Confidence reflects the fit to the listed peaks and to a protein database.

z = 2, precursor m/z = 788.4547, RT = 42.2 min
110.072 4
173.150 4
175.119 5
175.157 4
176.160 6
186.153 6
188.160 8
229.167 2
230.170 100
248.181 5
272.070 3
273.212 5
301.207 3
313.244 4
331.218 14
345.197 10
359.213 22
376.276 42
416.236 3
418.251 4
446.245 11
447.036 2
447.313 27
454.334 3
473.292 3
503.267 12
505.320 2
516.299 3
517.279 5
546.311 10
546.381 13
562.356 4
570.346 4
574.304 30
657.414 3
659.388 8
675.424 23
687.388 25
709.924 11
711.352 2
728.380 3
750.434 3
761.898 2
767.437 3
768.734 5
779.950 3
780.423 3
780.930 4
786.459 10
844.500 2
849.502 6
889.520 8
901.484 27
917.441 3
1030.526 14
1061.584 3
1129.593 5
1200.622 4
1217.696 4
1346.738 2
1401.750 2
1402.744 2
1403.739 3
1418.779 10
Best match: [TMT6plex]-ESGALVDEVAK[TMT6plex] (prob. 0.99)
PTMs: a TMT 6/10/11-plex tag on the N-terminus and a TMT 6/10/11-plex tag on K11
Formula: C63[13C]8H120N14[15N]2O23
Backbone bonds with an ion: 10 of 10
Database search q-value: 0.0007
From protein: Methionine aminopeptidase 2 (Metap2, O08663)
Residues: 59-69
Stretches of unproven order: none
Fragment annotation: cleaved tag 230.170 | y1 376.276 | b4 574.304 | b7 901.484 | y2 447.313 | b5 687.388 | y4 675.424 | b1 359.213 | b8 1030.526 | a1 331.218 | y3 546.381 | b3 503.267 | b2 446.245 | a4 546.311 | b6 786.459 | y6 889.520 | b9 1129.593 | y10 1217.696 | a2 418.251 | b10 1200.622 | y4-18 657.414

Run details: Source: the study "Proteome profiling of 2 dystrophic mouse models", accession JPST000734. Taxonomy: Mus musculus. Recorded for this sample: strain: C57BL/6 background; material: tibialis anterior muscle; health: mixed: healthy and Duchenne muscular dystrophy models; time: 16 weeks of age; multiplexed genotypes: wild type, mdx, mdx52 (3 mice each); fraction: IEF fraction 25. enzyme=trypsin. Fragmentation was carried out by HCD, with Q Exactive as the instrument.